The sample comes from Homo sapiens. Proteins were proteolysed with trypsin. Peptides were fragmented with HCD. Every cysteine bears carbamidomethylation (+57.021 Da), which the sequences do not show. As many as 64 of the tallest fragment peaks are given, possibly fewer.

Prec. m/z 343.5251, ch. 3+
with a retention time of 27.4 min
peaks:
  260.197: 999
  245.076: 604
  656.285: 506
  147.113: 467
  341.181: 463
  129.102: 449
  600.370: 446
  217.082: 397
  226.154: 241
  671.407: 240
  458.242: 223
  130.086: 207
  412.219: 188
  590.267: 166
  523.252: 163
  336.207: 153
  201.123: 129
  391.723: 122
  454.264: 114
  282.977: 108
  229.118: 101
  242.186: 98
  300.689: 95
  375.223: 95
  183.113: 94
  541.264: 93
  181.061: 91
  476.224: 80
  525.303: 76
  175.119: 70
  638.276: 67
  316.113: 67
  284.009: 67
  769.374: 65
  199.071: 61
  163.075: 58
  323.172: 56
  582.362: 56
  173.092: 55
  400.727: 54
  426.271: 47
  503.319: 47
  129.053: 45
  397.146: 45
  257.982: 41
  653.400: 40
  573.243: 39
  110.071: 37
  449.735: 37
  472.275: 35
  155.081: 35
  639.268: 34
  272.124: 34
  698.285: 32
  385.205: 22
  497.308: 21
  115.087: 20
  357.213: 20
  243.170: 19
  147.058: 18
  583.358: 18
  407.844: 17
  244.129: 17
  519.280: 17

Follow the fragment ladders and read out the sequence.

Precursor m/z = 343.5251, charge = 3+, neutral mass = 1027.553 Da.

Series: y; read from: C-terminus; start: water plus a proton (19.018):
y1 147.113: +128.095 = K
y2 260.197: +113.084 = L/I
y3 375.223: +115.026 = D
y4 503.319: +128.096 = K
y5 600.370: +97.051 = P
y6 671.407: +71.037 = A
From the final y ion to the whole peptide (MH+): 357.15 = unidentified residues

b-ion ladder, read starting at the N-terminus, from a single proton (1.007):
b2 229.118: +228.111 = tentatively D + L/I, or E + V, or M + P, order unknown
b 769.374: +540.256 = unidentified residues
Subtract the last b ion from the whole peptide (MH+, less water): 241.18 = tentatively K + L/I, order unknown

Joining the ladders at b 229.118 and y 671.407: 129.04 = E

The steps fix [228.111 Da]EAPKDLK, where a mass stands for residues that they leave open. L stands for leucine or isoleucine, which have the same mass.

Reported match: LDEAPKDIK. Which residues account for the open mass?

The gap of 228.111 is LD, calculated 228.111.
The peptide's calculated mass is 1027.555 Da.

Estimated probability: 0.99
Explained peaks: y1 +K (147.113), y2 +I (260.197), y3 +D (375.223), y4 +K (503.319), y5 +P (600.370), y5 2+ (300.689), y6 +A (671.407), y6 2+ (336.207), y7 2+ +E (400.727), y8 2+ +D (458.242), b2 +LD (229.118), b7 (769.374), y1-H2O (129.102), y1-NH3 (130.086), y2-H2O (242.186), y2-NH3 (243.170), y3-H2O (357.213), y5-H2O (582.362), y6-H2O (653.400), y7-H2O 2+ (391.723), a2 (201.123), int DE-CO (217.082), int PK (226.154), int KD (244.129), int DE (245.076), int DEA (316.113), int PKD (341.181), int APKD (412.219), int PKDI (454.264)